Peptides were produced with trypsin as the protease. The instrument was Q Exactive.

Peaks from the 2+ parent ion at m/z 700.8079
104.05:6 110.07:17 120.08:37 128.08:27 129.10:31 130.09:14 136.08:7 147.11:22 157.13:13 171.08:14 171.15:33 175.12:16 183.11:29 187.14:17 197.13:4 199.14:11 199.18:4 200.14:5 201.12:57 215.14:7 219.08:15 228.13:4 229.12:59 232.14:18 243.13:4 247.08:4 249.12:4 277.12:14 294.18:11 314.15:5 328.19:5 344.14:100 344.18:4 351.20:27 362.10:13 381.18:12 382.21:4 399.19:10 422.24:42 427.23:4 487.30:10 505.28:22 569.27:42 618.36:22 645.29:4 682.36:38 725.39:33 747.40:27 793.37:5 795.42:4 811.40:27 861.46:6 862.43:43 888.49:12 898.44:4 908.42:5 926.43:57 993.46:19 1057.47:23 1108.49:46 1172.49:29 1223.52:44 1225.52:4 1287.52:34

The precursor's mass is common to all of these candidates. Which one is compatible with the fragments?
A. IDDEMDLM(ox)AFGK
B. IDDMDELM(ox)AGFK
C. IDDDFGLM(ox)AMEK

B.

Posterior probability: 0.99
Labelled peaks: 104.05: immonium M; 120.08: immonium F; 129.10: y1-H2O; 130.09: y1-NH3; 147.11: y1; 201.12: a2; 215.14: EL-CO internal; 219.08: M(ox)A internal; 229.12: b2; 243.13: EL internal; 247.08: DM internal; 294.18: y2; 344.14: b3; 351.20: y3; 362.10: DDM internal; 422.24: y4; 505.28: y5-CH4SO; 569.27: y5; 618.36: y6-CH4SO; 682.36: y6; 747.40: y7-CH4SO; 811.40: y7; 862.43: y8-CH4SO; 908.42: y8-H2O; 926.43: y8; 993.46: y9-CH4SO; 1057.47: y9; 1108.49: y10-CH4SO; 1172.49: y10; 1223.52: y11-CH4SO; 1287.52: y11